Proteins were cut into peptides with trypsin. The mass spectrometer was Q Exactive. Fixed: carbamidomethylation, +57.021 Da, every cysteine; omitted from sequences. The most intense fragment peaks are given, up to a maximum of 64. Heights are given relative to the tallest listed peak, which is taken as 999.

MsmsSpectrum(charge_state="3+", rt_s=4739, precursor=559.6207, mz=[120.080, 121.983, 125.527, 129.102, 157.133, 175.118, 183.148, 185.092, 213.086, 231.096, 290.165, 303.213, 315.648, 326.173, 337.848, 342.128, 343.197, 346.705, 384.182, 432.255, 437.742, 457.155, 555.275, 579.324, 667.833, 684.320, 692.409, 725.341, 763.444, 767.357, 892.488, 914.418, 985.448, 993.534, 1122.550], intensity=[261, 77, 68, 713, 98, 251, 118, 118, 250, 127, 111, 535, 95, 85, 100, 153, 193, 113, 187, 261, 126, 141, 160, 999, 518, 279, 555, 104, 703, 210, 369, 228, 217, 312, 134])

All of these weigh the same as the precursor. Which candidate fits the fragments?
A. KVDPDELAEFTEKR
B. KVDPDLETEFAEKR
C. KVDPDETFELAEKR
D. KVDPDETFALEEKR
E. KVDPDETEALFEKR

E, i.e. KVDPDETEALFEKR.

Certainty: 99%
Marked peaks: 175.118 (y1+), 303.213 (y2+), 432.255 (y3+), 579.324 (y4+), 290.165 (y4++), 692.409 (y5+), 346.705 (y5++), 763.444 (y6+), 892.488 (y7+), 993.534 (y8+), 667.833 (y11++), 725.341 (y12++), 343.197 (b3+), 555.275 (b5+), 684.320 (b6+), 914.418 (b8+), 985.448 (b9+), 437.742 (y7-H2O++), 326.173 (b3-NH3+), 767.357 (b7-H2O+), 384.182 (b7-H2O++), 185.092 (DP-CO internal), 213.086 (DP internal), 231.096 (ET internal), 342.128 (PDE internal), 457.155 (DPDE internal), 120.080 (imm(F))